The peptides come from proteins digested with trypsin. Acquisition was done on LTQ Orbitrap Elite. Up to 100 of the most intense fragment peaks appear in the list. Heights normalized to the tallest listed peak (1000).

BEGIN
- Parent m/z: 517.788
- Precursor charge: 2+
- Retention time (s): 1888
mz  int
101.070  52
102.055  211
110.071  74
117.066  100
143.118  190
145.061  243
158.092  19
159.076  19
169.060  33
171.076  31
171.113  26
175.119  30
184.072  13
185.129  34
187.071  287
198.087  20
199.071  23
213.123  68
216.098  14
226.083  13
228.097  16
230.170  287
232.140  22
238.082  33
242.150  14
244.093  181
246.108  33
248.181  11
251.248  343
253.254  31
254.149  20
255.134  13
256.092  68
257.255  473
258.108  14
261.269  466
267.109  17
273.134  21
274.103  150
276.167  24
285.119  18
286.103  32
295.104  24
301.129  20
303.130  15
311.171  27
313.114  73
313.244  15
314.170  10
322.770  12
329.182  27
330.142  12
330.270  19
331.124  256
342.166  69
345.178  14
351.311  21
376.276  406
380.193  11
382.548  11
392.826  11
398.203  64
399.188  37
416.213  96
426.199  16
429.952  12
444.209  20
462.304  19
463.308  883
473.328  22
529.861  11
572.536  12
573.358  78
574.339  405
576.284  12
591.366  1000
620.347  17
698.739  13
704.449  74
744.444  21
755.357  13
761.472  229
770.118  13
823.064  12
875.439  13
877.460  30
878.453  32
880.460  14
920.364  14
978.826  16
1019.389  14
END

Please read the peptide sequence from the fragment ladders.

The precursor has m/z 517.788 and charge 2+, which gives a neutral mass of 1033.561 Da.

y-ion ladder, read starting at the C-terminus, from H2O plus a proton (19.018):
y1 376.276: +357.258 = K(+229.16)
y2 463.308: +87.032 = S
y3 591.366: +128.058 = Q
y4 704.449: +113.083 = L/I
y5 761.472: +57.023 = G
Interval from the last y ion to the full peptide (MH+): 273.10 = a gap that may be C(+57.02) + L/I, or S + W (this step gives no order)

The b-ion series, read from the N-terminus, with a start of 1.007 (one proton):
b2 145.061: +144.054 = a gap that may be G + S (this step gives no order)
b3 274.103: +129.042 = E
b4 331.124: +57.021 = G
b5 444.209: +113.085 = L/I
Mass difference, last b ion to MH+ minus H2O: 572.35 = a stretch of undetermined residues

Result: <gap 144.054>EGLQSK(+229.16), incomplete where a mass is shown. Read L as L or I.

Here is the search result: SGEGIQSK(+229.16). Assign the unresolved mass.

144.054: SG, 144.053 by calculation
Calculated mass 1033.561 Da; observed 1033.561 Da.

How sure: very strong
Peak identities: y3+ 591.37, y2+ 463.31, y1+ 376.28, y3-NH3+ 574.34, whole tag 230.17, internal-GE 187.07, b4+ 331.12, b2+ 145.06, y5+ 761.47, immonium E 102.06, internal-GI-CO 143.12, internal-GEG 244.09, b3+ 274.10, a2+ 117.07, a5+ 416.21, y3-H2O+ 573.36, y4+ 704.45, b4-H2O+ 313.11, b3-H2O+ 256.09, immonium Q 101.07, internal-GE-H2O 169.06, a3+ 246.11, internal-IQS 329.18, internal-IQS-H2O 311.17, internal-GI 171.11, y5-NH3+ 744.44, internal-QS-H2O 198.09, b5+ 444.21, internal-GE-CO 159.08, b5-H2O+ 426.20, a4+ 303.13, internal-QS 216.10, internal-IQ 242.15, internal-GEG-H2O 226.08